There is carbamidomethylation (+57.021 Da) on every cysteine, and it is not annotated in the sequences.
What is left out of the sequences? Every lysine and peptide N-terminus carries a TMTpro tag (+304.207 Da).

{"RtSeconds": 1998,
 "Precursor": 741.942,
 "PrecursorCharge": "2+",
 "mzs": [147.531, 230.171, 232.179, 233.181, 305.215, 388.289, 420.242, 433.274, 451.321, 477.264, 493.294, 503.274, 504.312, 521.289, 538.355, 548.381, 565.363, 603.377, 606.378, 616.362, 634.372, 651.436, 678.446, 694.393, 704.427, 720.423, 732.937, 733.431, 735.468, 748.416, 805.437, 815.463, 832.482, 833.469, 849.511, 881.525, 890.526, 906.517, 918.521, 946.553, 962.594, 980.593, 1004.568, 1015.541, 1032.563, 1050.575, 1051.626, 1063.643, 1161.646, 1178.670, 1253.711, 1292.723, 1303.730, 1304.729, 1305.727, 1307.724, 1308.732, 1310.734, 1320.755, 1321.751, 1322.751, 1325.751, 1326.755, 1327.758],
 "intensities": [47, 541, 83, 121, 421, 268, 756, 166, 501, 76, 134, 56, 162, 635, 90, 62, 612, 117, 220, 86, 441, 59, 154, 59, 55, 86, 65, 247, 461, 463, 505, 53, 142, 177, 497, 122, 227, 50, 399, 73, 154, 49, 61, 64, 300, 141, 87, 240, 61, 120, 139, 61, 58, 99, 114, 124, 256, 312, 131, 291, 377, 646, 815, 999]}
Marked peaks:
tag ion	305.215
b1	420.242
y1	451.321
a2	493.294
b2-H2O	503.274
b2	521.289
y2	565.363
a3	606.378
b3-H2O	616.362
b3	634.372
y3	678.446
a4	720.423
precursor-H2O²⁺	732.937
precursor-NH3²⁺	733.431
y4	735.468
b4	748.416
b5	805.437
y5-NH3	832.482
y5	849.511
a6	890.526
b6	918.521
y6	962.594
a7	1004.568
b7-NH3	1015.541
b7	1032.563
y7	1063.643
Suggested sequence: DTINGLNK (confidence 99%)
Chemical formula: C52[13C]14H113N13[15N]4O20
Bond coverage: 7 of 7
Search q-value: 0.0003
Protein match: Peptide-N(4)-(N-acetyl-beta-glucosaminyl)asparagine amidase (NGLY1, Q96IV0)
Protein's organism: Homo sapiens
Observed mass: 1481.869 Da

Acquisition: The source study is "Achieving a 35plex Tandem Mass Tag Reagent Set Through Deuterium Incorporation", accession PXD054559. Organism of origin: Homo sapiens. Experimental condition: material: cells. Digestion enzyme: trypsin. Peptides were fragmented with HCD.